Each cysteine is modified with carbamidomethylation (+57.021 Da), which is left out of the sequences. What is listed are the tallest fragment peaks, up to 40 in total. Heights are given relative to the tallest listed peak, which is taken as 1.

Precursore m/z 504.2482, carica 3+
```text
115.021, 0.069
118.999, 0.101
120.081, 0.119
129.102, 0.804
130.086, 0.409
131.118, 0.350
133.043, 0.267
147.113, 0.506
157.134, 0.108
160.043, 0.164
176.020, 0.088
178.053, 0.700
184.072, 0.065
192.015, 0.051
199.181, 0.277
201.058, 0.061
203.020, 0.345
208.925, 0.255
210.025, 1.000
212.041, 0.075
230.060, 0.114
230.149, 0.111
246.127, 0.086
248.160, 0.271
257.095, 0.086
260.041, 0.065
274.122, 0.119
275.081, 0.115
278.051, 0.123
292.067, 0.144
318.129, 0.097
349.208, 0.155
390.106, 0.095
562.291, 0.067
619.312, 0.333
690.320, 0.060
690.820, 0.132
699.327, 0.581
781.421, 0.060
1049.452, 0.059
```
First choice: ICNDQVRFETTK
Confidence: 0.99
PTMs: only the fixed ones
Chemical formula: C63H103N19O22S
Error: -1.2 ppm
Intensity explained: 48%
Bond coverage: 7 of 11
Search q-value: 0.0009
Residues the ladder does not order: D4-V6, R7-E9
Marked peaks:
- F immonium, 120.081
- y1-H2O, 129.102
- y1-NH3, 130.086
- C(cam) immonium, 133.043
- y1, 147.113
- y2-H2O, 230.149
- a2, 246.127
- y2, 248.160
- b2, 274.122
- y3, 349.208
- int CND, 390.106
- y9++, 562.291
- y10++, 619.312
- y11-H2O++, 690.320
- y11-NH3++, 690.820
- y11++, 699.327
- y6, 781.421

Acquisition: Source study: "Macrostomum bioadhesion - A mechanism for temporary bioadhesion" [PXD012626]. Sample species: Macrostomum lignano. Sample conditions: strain: DV1; material: adhesive footprints. Protease: trypsin. MS instrument: Q Exactive | fragmentation: HCD.